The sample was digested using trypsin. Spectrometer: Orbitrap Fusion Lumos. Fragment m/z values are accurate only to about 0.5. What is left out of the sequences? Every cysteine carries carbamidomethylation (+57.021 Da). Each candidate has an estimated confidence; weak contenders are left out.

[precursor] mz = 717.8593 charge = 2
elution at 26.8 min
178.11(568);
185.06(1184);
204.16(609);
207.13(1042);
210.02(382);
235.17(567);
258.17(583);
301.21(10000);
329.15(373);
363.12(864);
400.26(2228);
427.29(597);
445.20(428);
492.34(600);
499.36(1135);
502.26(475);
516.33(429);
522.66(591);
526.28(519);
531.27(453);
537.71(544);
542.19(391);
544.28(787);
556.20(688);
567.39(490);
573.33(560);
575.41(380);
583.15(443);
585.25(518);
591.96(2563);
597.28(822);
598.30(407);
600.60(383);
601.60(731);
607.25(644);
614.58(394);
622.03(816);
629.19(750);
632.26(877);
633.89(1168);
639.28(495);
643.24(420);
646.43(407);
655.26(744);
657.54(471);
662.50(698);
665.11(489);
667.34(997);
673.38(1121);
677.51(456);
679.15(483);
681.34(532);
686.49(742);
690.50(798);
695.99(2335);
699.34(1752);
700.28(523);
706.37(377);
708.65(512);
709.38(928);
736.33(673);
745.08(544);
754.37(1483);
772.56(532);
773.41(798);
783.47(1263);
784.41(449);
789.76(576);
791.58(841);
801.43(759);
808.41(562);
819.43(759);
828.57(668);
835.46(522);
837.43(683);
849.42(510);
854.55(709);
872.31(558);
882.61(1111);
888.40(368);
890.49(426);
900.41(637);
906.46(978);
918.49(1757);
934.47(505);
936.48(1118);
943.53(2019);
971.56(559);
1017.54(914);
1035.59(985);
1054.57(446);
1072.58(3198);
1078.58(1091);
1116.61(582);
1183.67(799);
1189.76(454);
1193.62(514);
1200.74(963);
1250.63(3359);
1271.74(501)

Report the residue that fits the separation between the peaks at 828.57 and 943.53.
Observed 114.96, residue mass 115.03, matched to aspartate (D).

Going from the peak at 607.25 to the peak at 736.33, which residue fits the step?
The spacing of 129.08 matches glutamate (E), whose residue mass is 129.04.

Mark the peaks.
204.16	y_2 +GK
301.21	y_3 +P
400.26	y_4 +V
499.36	y_5 +V
699.34	y_7 +TV
828.57	y_8 +E
943.53	y_9 +D
1072.58	y_10 +E
1200.74	y_11 +Q
235.17	b_2 +YA
363.12	b_3 +Q
492.34	b_4 +E
607.25	b_5 +D
736.33	b_6 +E
837.43	b_7 +T
936.48	b_8 +V
1035.59	b_9 +V
1054.57	y_10-H2O
1183.67	y_11-NH3
591.96	y_11-H2O^2
819.43	b_7-H2O
918.49	b_8-H2O
1017.54	b_9-H2O
1116.61	b_10-H2O
207.13	a_2
700.28	y_7 M+1

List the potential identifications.
1. YAQEDETVVVPGK (prob. 99%)

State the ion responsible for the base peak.
m/z 301.21: y_3, the last 3 residues (PGK), charge 1+.